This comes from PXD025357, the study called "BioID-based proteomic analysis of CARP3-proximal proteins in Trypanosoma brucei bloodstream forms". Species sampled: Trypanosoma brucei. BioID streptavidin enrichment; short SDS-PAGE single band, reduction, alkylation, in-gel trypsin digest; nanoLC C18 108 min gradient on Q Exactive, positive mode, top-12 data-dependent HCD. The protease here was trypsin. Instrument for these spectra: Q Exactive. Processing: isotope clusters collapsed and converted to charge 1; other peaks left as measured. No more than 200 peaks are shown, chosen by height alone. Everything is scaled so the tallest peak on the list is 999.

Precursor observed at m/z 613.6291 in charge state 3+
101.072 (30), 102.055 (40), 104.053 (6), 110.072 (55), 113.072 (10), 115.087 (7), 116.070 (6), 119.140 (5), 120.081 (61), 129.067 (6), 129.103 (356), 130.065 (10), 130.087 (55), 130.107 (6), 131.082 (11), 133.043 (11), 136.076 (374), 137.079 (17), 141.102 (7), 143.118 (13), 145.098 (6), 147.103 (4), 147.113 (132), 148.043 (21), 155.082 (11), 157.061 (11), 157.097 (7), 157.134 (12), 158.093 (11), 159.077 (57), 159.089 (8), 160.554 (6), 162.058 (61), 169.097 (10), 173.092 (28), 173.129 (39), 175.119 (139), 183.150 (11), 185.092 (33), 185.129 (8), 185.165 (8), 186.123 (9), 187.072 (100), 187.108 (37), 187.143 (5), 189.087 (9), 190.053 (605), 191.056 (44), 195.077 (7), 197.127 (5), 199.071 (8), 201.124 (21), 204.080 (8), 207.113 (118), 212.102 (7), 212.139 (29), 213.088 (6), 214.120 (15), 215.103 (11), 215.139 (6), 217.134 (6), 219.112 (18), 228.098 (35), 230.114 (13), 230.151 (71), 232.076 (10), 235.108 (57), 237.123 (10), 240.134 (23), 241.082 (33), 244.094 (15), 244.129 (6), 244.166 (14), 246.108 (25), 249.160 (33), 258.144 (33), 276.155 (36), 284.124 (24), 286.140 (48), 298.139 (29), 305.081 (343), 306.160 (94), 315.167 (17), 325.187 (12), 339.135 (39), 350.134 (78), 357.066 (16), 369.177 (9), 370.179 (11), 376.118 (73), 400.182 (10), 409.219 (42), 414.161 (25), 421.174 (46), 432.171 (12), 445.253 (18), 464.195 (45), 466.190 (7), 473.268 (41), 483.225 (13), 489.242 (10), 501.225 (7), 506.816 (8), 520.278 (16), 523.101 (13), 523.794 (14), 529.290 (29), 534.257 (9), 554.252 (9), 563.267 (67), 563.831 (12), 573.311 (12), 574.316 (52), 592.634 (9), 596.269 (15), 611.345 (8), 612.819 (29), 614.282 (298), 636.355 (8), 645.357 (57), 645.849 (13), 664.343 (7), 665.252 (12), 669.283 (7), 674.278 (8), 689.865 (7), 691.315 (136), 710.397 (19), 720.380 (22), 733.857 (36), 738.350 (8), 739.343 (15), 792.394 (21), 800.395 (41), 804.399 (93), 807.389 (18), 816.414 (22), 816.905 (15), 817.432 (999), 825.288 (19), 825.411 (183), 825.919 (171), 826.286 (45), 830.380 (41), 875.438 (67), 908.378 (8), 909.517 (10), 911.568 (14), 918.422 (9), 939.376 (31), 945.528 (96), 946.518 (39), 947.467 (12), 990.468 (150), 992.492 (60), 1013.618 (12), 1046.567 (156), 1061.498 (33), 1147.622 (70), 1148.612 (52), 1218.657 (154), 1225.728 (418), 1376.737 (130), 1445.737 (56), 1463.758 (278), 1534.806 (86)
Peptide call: [Acetyl]-M[Oxidation]DASSAATTKPFQGNVR, probability 0.99
Cleavages seen: 14 of 16
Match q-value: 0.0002
Protein's organism: Trypanosoma brucei
Annotated peaks: 175.12 [y1]; 445.25 [y4]; 573.31 [y5]; 720.38 [y6]; 817.43 [y7]; 409.22 [y7^2]; 945.53 [y8]; 473.27 [y8^2]; 1046.57 [y9]; 523.79 [y9^2]; 1147.62 [y10]; 574.32 [y10^2]; 1218.66 [y11]; 645.36 [y12^2]; 1376.74 [y13]; 1463.76 [y14]; 1534.81 [y15]; 825.41 [y16^2]; 190.05 [b1]; 305.08 [b2]; 376.12 [b3]; 158.09 [y1-17]; 636.36 [y12-18^2]; 1445.74 [y14-18]; 816.41 [y16-18^2]; 816.91 [y16-17^2]; 241.08 [b2-64]; 162.06 [a1]; 131.08 [internal AS-28]; 145.10 [internal AT-28]; 155.08 [internal AT-18]; 159.08 [internal AS]; 173.09 [internal AT]; 186.12 [internal NV-28]; 187.07 [internal DA]; 212.10 [internal SAA-18]; 212.14 [internal TK-18]; 214.12 [internal NV]; 228.10 [internal ASS-18]; 230.11 [internal SAA]; 230.15 [internal TK]; 244.13 [internal AAT]; 246.11 [internal ASS]; 101.07 [Imm-Q]; 104.05 [Imm-M]; 120.08 [Imm-F]; 191.06 [b1 isotope]; 825.92 [y16^2 isotope]